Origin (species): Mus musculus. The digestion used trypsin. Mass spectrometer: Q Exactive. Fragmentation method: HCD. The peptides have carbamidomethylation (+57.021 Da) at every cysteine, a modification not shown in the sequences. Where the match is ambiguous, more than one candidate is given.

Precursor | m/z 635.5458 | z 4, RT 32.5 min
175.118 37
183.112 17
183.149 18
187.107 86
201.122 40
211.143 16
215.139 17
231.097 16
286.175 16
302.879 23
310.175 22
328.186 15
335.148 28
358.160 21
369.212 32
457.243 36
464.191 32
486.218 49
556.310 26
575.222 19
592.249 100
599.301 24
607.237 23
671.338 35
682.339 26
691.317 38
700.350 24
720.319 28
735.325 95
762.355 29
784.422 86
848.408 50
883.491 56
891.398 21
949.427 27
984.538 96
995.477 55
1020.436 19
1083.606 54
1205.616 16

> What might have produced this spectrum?
  KM(+15.99)ESDLTQLQTEVEEAVQECR, probability 99%

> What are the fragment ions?
175.12 y1 | 335.15 y2 | 358.16 internal-EVE | 464.19 y3 | 575.22 y4-17 | 592.25 y4 | 607.24 b5 | 691.32 y5 | 720.32 b6 | 762.36 y6 | 891.40 y7 | 949.43 b8 | 1020.44 y8

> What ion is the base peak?
What appears at m/z 592.249 is y4, namely the last 4 residues (QECR), charge 1+.

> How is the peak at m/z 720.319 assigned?
The ion observed at m/z 720.319 is b6. It represents the first 6 residues (KMESDL), charge 1+.